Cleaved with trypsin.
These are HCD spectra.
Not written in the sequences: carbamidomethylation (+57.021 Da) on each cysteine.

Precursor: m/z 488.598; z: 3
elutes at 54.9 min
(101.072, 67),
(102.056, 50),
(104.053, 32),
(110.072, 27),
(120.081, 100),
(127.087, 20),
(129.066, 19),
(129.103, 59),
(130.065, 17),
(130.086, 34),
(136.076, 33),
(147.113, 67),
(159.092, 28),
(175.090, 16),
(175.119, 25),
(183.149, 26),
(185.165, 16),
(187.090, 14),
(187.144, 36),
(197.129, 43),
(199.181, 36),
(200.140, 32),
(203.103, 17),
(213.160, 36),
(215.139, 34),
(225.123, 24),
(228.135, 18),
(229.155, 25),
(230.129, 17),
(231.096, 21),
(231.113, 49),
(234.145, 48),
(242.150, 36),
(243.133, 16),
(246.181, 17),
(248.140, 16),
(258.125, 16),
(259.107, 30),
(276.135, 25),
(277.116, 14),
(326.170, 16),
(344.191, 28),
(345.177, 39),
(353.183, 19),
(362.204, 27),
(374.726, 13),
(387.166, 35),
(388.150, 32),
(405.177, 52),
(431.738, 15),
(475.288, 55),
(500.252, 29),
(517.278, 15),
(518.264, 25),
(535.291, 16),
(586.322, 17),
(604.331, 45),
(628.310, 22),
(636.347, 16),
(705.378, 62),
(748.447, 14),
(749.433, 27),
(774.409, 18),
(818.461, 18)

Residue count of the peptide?
A total of 12 residues.

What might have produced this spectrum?
1) QFELQLTELQSK - 99%

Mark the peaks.
- 101.072: a1
- 102.056: immonium E
- 120.081: immonium F
- 129.103: y1-H2O
- 130.086: y1-NH3
- 147.113: y1
- 187.144: internal-LT-CO
- 197.129: internal-LT-H2O
- 203.103: internal-TE-CO
- 215.139: internal-LT
- 225.123: internal-EL-H2O
- 231.096: internal-TE
- 234.145: y2
- 242.150: internal-LQ
- 243.133: internal-EL
- 248.140: a2
- 258.125: b2-H2O
- 259.107: b2-NH3
- 276.135: b2
- 277.116: internal-FE
- 344.191: y3-H2O
- 345.177: y3-NH3
- 362.204: y3
- 387.166: b3-H2O
- 388.150: b3-NH3
- 405.177: b3
- 475.288: y4
- 500.252: b4-H2O
- 518.264: b4
- 586.322: y5-H2O
- 604.331: y5
- 628.310: b5-H2O
- 705.378: y6
- 818.461: y7